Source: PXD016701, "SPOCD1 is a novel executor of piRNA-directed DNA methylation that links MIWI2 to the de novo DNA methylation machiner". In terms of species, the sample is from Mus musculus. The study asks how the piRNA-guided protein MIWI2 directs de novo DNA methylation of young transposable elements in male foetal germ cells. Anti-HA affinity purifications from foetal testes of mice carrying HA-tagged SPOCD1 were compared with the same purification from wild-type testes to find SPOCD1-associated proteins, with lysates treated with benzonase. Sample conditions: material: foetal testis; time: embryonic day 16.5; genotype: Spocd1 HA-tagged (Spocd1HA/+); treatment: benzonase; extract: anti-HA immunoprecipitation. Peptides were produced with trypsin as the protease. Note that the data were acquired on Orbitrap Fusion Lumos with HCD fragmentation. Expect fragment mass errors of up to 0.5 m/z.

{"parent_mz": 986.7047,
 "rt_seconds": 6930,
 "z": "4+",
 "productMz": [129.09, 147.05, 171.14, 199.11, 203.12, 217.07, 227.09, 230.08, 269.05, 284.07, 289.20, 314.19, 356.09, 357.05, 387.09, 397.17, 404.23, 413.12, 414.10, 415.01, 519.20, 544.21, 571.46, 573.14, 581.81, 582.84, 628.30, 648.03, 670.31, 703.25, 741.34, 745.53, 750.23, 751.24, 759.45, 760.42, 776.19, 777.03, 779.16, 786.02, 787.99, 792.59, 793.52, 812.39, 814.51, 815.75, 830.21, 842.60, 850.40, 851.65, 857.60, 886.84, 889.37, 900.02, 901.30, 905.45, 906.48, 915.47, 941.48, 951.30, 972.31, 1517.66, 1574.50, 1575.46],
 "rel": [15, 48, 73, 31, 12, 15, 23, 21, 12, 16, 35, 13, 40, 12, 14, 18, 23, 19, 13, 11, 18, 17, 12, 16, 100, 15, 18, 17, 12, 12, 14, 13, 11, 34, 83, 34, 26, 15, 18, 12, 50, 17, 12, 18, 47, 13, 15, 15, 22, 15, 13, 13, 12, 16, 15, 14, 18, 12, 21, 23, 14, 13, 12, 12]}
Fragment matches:
| m/z | ion |
|---|---|
| 289.20 | y2 |
| 404.23 | y3 |
| 519.20 | y4 |
| 776.19 | y6 |
| 905.45 | y7 |
| 581.81 | y9(2+) |
| 1517.66 | y12 |
| 1574.50 | y13 |
| 787.99 | y13(2+) |
| 915.47 | y24(3+) |
| 199.11 | b2 |
| 314.19 | b3 |
| 544.21 | b5 |
| 901.30 | b10 |
| 786.02 | b16(2+) |
| 850.40 | b17(2+) |
| 900.02 | b18(2+) |
| 397.17 | b4-H2O |
| 670.31 | b7-H2O |
| 741.34 | b8-H2O |
| 812.39 | b9-H2O |
| 941.48 | b19-H2O(2+) |
| 171.14 | a2 |
| 759.45 | b8 or y12(2+) |
| 777.03 | y6+i |
| 1575.46 | y13+i |
First choice: VVDTESGAAAAVEKLEEVTAGTQLGPEEPC[Carbamidomethyl]EQEDDNR
ID confidence: firm
Mods: carbamidomethylation on C30 | Formula: C161H259N45O68S | Explained intensity: 50% | Protein match: DNA (cytosine-5)-methyltransferase 1 (Dnmt1, P13864) | Location: 203-239 | Taxon: Mus musculus | Precursor neutral mass: 3942.790 Da